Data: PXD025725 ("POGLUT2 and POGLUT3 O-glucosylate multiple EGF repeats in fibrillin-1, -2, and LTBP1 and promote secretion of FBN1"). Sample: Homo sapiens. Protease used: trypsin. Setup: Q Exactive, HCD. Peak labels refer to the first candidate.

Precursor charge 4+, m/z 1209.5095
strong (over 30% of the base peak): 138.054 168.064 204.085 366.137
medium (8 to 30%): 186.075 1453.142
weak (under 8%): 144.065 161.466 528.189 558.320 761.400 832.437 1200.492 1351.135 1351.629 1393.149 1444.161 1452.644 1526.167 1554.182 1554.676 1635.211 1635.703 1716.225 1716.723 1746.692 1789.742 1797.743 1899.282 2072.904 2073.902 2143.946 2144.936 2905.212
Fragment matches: no ion series assigned
Best match: unidentified
Observed mass: 4834.009 Da